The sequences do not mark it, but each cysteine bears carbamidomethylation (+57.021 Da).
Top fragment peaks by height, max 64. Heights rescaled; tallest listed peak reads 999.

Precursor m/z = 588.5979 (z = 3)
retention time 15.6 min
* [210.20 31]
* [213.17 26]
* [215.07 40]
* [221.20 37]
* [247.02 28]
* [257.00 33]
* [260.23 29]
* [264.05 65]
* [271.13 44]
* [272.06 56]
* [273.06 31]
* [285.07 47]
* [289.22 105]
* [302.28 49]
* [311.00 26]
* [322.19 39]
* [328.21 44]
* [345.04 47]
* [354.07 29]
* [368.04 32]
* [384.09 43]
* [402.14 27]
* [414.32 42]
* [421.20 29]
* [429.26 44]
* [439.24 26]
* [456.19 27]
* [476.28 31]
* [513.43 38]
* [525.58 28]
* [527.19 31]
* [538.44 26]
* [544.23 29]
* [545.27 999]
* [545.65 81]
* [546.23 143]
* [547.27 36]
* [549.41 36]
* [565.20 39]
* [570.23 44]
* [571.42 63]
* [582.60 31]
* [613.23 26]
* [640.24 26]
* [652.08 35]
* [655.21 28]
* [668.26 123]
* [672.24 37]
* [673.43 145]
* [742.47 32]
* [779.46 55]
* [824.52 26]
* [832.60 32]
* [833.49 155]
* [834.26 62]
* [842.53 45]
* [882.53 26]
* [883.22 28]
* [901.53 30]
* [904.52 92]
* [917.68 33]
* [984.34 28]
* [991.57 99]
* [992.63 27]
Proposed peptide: [Carbamyl]-M[Oxidation]HTGGETSACKPSSVR
P(correct): 70%
Not ruled out: [Carbamyl]-MH[Oxidation]TGGETSACKPSSVR, 15%; another sequence or form, 15%
From protein: Dual specificity tyrosine-phosphorylation-regulated kinase 1A (DYRK1A, Q13627)
Position in protein: 1-16
Protein's organism: Homo sapiens
What each peak is (first sequence): y5+ 545.27; y6+ 673.43; y7+ 833.49; y8+ 904.52; y9+ 991.57; y13++ 668.26; b2+ 328.21; b3+ 429.26; b6+ 672.24; y9+ 13C 992.63

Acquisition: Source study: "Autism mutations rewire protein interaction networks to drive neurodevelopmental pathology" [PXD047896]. Taxon: Homo sapiens. The study maps protein-protein interactions of 100 high-confidence autism risk genes and of patient-derived missense variants by affinity purification-mass spectrometry in HEK293T cells, with follow-up in Xenopus and human forebrain organoids. Protein abundance was also measured after knockdown in neural progenitor cells. Conditions of this sample: method: Orbitrap Fusion Lumos, label-free. Proteins were proteolysed with trypsin. Fragmentation was carried out by HCD. The fragment scans are low resolution (about ±0.5 m/z).